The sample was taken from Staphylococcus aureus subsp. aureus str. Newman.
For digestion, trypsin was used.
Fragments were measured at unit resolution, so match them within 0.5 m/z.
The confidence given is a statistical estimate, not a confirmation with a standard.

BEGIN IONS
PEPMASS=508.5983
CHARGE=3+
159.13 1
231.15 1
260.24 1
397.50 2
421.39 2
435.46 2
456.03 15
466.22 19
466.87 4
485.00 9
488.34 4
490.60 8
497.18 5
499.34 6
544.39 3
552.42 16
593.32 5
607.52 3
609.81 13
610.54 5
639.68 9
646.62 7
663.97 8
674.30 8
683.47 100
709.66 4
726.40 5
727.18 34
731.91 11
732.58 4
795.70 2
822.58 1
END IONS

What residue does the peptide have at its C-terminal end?
Lysine (K).

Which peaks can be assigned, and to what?
544.39 y4
466.22 y7(2+) +K(+8)K(+8)D
552.42 y9(2+) +GD
609.81 y10(2+) +D
683.47 y11(2+) +F
456.03 y11(3+)
727.18 y12(2+) +S
485.00 y12(3+)
159.13 b2 +AS
593.32 b6
490.60 b9(2+) +K(+8)K(+8)D
674.30 y11-18(2+)

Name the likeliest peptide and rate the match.
ASFDGDK(+8)K(+8)DFLEK(+8)
Estimated confidence: very high

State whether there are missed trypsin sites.
No missed sites.

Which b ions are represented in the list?
b2, b6 and b9.

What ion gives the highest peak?
What appears at m/z 683.47 is y11(2+), namely the last 11 residues (FDGDKKDFLEK), charge 2+.

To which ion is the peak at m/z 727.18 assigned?
The peak at m/z 727.18 is y12(2+): the last 12 residues (SFDGDKKDFLEK), charge 2+.